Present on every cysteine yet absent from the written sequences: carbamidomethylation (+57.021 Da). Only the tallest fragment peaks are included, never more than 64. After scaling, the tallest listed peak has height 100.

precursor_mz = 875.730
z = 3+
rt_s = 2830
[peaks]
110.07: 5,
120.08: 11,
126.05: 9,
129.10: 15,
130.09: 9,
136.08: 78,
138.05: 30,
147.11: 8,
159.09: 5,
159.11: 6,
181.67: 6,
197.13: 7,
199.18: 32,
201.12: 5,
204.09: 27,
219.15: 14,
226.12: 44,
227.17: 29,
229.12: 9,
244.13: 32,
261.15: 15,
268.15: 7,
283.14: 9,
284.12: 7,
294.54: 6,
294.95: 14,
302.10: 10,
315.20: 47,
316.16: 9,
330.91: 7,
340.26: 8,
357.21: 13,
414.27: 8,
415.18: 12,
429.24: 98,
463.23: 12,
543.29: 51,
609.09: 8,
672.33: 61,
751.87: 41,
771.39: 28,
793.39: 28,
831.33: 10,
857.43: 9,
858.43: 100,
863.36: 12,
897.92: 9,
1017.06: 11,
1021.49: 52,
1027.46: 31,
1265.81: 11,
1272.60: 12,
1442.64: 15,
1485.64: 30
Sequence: GSVIDEDDPVLGEDYYSVENPANK - confident
Modifications: none | Molecular formula: C113H169N27O45 | Calculated monoisotopic mass: 2624.1766 Da | Intensity explained: 62% | Bonds covered: 13 of 23 | Source protein: Interleukin-1 receptor type 1 (IL1R1, P14778) | Position in protein: 264-287 | Species: Homo sapiens | Observed mass: 2624.168 Da
What each peak is:
- 129.10: y1-H2O+
- 130.09: y1-NH3+
- 136.08: imm(Y)
- 147.11: y1+
- 197.13: internal-PV
- 201.12: internal-ID-CO
- 226.12: b3-H2O+
- 229.12: internal-ID
- 244.13: b3+
- 261.15: y2+
- 283.14: internal-NPA
- 302.10: internal-GED
- 357.21: b4+
- 415.18: internal-LGED
- 429.24: y4+
- 543.29: y5+
- 672.33: y6+
- 771.39: y7+
- 831.33: b8+
- 858.43: y8+
- 897.92: y16++
- 1021.49: y9+
- 1027.46: b10+
- 1485.64: y13+

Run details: This sample is of Homo sapiens origin. Dissociation method: HCD.